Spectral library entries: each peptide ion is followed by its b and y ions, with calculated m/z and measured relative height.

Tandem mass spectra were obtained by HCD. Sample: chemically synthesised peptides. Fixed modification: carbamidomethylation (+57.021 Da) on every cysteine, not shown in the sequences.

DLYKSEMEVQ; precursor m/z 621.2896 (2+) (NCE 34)
* 1095.503:16 <b9>
* 1013.461:21 <y8>
* 996.434:73 <b8>
* 867.392:70 <b7>
* 850.398:23 <y7>
* 736.351:62 <b6>
* 722.303:4 <y6>
* 607.309:30 <b5>
* 520.277:20 <b4>
* 507.234:3 <y8(2+)>
* 506.228:3 <y4>
* 434.199:3 <b7(2+)>
* 392.182:51 <b3>
* 375.187:4 <y3>
* 246.145:227 <y2>
* 229.118:136 <b2>
* 147.076:999 <y1>

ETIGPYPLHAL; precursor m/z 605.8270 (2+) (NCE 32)
* 980.556:160 <y9>
* 867.472:778 <y8>
* 810.451:359 <y7>
* 713.398:195 <y6>
* 550.335:999 <y5>
* 490.782:19 <y9(2+)>
* 453.282:38 <y4>
* 434.240:126 <y8(2+)>
* 405.729:258 <y7(2+)>
* 401.203:31 <b4>
* 357.203:13 <y6(2+)>
* 344.182:16 <b3>
* 340.198:359 <y3>
* 231.098:295 <b2>
* 203.139:28 <y2>
* 132.102:34 <y1>

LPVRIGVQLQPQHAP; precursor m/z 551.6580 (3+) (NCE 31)
* 1104.689:188 <b10>
* 976.630:343 <b9>
* 863.546:848 <b8>
* 790.421:146 <y7>
* 770.441:340 <y14(2+)>
* 735.488:445 <b7>
* 721.915:158 <y13(2+)>
* 636.419:164 <b6>
* 549.278:999 <y5>
* 488.819:167 <b9(2+)>
* 432.277:728 <b8(2+)>
* 368.247:162 <b7(2+)>
* 324.167:393 <y3>
* 310.213:766 <b3>
* 275.143:173 <y5(2+)>
* 211.144:321 <b2>
* 187.108:185 <y2>
* 116.071:626 <y1>

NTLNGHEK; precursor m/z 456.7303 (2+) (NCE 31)
* 697.363:999 <y6>
* 584.279:897 <y5>
* 276.155:522 <y2>
* 216.098:666 <b2>
* 147.113:405 <y1>

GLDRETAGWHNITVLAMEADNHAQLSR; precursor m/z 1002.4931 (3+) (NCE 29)
* 1655.817:175 <y15>
* 1554.769:123 <y14>
* 1455.701:359 <y13>
* 1342.617:563 <y12>
* 1271.580:482 <y11>
* 1140.539:373 <y10>
* 1123.528:143 <b10>
* 1091.023:67 <b20(2+)>
* 1033.510:94 <b19(2+)>
* 1011.497:387 <y9>
* 997.991:153 <b18(2+)>
* 986.469:266 <b9>
* 940.460:250 <y8>
* 933.470:175 <b17(2+)>
* 867.950:678 <b16(2+)>
* 832.431:755 <b15(2+)>
* 828.412:52 <y15(2+)>
* 825.433:273 <y7>
* 800.390:65 <b8>
* 775.889:684 <b14(2+)>
* 743.368:44 <b7>
* 728.354:81 <y13(2+)>
* 726.355:574 <b13(2+)>
* 711.390:122 <y6>
* 675.831:744 <b12(2+)>
* 672.331:50 <b6>
* 671.812:82 <y12(2+)>
* 636.294:103 <y11(2+)>
* 619.289:999 <b11(2+)>
* 574.331:181 <y5>
* 571.283:53 <b5>
* 570.773:78 <y10(2+)>
* 562.268:310 <b10(2+)>
* 506.252:99 <y9(2+)>
* 503.294:124 <y4>
* 470.733:35 <y8(2+)>
* 413.220:69 <y7(2+)>
* 375.235:93 <y3>
* 262.151:140 <y2>
* 175.119:91 <y1>

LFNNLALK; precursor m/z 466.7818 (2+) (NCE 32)
* 819.472:666 <y7>
* 786.451:91 <b7>
* 672.404:999 <y6>
* 558.361:148 <y5>
* 331.234:185 <y3>
* 261.160:117 <b2>
* 260.197:194 <y2>
* 147.113:576 <y1>

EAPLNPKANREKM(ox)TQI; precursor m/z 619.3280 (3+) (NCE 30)
* 862.941:36 <b15(2+)>
* 828.448:999 <y14(2+)>
* 779.922:205 <y13(2+)>
* 723.380:399 <y12(2+)>
* 666.359:645 <y11(2+)>
* 617.832:53 <y10(2+)>
* 553.785:35 <y9(2+)>
* 260.160:30 <y2>
* 201.087:169 <b2>
* 132.102:93 <y1>

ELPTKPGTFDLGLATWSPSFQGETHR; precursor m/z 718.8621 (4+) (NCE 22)
* 1256.652:17 <b12>
* 1152.556:56 <y21(2+)>
* 1145.533:48 <y10>
* 1086.547:25 <b10>
* 1058.501:107 <y9>
* 956.496:14 <b18(2+)>
* 951.461:40 <y17(2+)>
* 893.947:47 <y16(2+)>
* 877.438:999 <y24(3+)>
* 874.417:17 <y7>
* 845.087:31 <y23(3+)>
* 837.405:466 <y15(2+)>
* 811.405:33 <y22(3+)>
* 808.894:144 <y14(2+)>
* 771.414:16 <b15(2+)>
* 768.706:34 <y21(3+)>
* 752.352:745 <y13(2+)>
* 727.348:33 <y6>
* 720.890:27 <b14(2+)>
* 717.348:430 <y19(3+)>
* 716.834:575 <y12(2+)>
* 685.372:56 <b13(2+)>
* 666.310:343 <y11(2+)>
* 628.830:31 <b12(2+)>
* 600.319:58 <b11(2+)>
* 599.290:55 <y5>
* 596.301:49 <y16(3+)>
* 573.270:270 <y10(2+)>
* 543.777:16 <b10(2+)>
* 539.599:25 <y14(3+)>
* 529.754:236 <y9(2+)>
* 501.904:25 <y13(3+)>
* 486.263:9 <b9(2+)>
* 478.225:30 <y12(3+)>
* 441.234:9 <b4>
* 437.712:9 <y7(2+)>
* 413.226:22 <y3>
* 364.178:10 <y6(2+)>
* 312.178:13 <y2>
* 300.148:7 <y5(2+)>
* 243.134:456 <b2>
* 175.119:36 <y1>